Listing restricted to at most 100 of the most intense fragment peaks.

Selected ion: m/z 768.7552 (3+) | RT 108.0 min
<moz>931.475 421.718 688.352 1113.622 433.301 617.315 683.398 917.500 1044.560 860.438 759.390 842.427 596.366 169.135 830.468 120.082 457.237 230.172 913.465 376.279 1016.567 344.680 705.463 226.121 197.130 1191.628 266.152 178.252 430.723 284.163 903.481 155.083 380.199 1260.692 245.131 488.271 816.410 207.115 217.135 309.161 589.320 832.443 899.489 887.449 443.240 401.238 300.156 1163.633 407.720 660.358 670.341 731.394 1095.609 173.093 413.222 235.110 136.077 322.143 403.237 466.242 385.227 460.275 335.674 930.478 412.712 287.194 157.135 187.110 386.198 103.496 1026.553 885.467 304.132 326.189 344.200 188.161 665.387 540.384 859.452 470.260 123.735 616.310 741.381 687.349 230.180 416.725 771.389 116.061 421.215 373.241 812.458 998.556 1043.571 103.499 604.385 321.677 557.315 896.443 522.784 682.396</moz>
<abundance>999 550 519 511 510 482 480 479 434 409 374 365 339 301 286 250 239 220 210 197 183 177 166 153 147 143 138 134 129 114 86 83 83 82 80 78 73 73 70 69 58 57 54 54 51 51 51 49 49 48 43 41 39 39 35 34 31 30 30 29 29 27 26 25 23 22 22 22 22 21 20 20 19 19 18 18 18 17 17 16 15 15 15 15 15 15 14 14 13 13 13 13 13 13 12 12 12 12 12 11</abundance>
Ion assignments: imm(F) = 120.08 | imm(Y) = 136.08 | int. AT-18 = 155.08 | int. PV-28 = 169.14 | int. AT = 173.09 | int. VS = 187.11 | int. PV = 197.13 | int. SF-28 = 207.12 | int. FP-28 = 217.14 | intact tag = 230.17 | int. SF = 235.11 | int. FP = 245.13 | int. PVS-18 = 266.15 | int. PVS = 284.16 | b1 = 287.19 | int. SFS-18 = 304.13 | int. SFS = 322.14 | int. FPV = 344.20 | a2 = 373.24 | y1 = 376.28 | b2 = 401.24 | y2 = 433.30 | a3 = 460.28 | b3-18 = 470.26 | b3 = 488.27 | y8(2+) = 557.32 | a4 = 589.32 | y3 = 596.37 | b4 = 617.32 | a5 = 660.36 | y4-18 = 665.39 | b5-18 = 670.34 | y4 = 683.40 | b5 = 688.35 | a6 = 731.39 | b6-18 = 741.38 | b6 = 759.39 | y5-18 = 812.46 | y5 = 830.47 | a7 = 832.44 | b7-18 = 842.43 | b7 = 860.44 | y6-18 = 899.49 | a8 = 903.48 | b8-18 = 913.47 | y6 = 917.50 | b8 = 931.48 | y7-18 = 998.56 | y7 = 1016.57 | b9-18 = 1026.55 | b9 = 1044.56 | y8-18 = 1095.61 | y8 = 1113.62 | a10 = 1163.63 | b10 = 1191.63 | y9 = 1260.69
Best match: [TMT6plex]-GNSEAATAIFPVSFSYGK[TMT6plex]
P(correct): 99%
Chemical formula: C100[13C]8H164N22[15N]2O31
Precursor error: +10.2 ppm
Matched intensity: 79%
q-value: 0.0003
Species: Desulfitobacterium hafniense
Measured neutral mass: 2303.244 Da

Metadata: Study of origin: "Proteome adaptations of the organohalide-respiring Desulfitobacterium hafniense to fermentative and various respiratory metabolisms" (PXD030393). The specimen is from Desulfitobacterium hafniense DCB-2. Experimental condition: strain: DCB-2; material: cells; extract: OFF-Gel peptide fraction; fraction: 05. Protein digestion was performed with trypsin. Mass spectrometer: Orbitrap Fusion Lumos. Fragmentation method: HCD.